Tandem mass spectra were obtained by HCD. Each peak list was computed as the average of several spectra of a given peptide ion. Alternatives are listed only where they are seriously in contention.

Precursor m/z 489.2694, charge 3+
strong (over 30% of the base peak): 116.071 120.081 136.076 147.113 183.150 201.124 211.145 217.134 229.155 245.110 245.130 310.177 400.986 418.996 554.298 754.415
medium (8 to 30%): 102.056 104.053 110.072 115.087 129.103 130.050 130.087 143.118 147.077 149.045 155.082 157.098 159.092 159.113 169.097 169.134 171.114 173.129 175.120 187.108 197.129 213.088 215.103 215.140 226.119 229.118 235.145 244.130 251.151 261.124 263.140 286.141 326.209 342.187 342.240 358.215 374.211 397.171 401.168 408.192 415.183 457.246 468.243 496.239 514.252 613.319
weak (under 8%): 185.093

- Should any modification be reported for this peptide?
  No, nothing to report.

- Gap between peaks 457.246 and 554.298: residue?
  The match is proline (P): gap 97.052, residue mass 97.053.

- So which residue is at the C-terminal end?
  That is lysine (K).

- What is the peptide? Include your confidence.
  VEGIDVVSLPFYK
Estimated confidence: secure, 99%

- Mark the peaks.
  102.056 imm(E); 120.081 imm(F); 129.103 y1-H2O; 130.087 y1-NH3; 136.076 imm(Y); 147.077 y2-NH3^2; 147.113 y1; 201.124 a2; 229.118 b2; 286.141 b3; 310.177 y2; 358.215 internal LPF; 408.192 internal PFY; 415.183 internal EGID; 457.246 y3; 496.239 b5-H2O; 514.252 b5; 554.298 y4; 613.319 b6; 754.415 y6

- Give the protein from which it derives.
  tRNA sulfurtransferase (thiI, P77718), residues 426 to 438.

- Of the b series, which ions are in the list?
  b2, b3, b5 and b6.

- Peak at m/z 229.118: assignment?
  Identity of m/z 229.118: b2 - the first 2 residues (VE), charge 1+.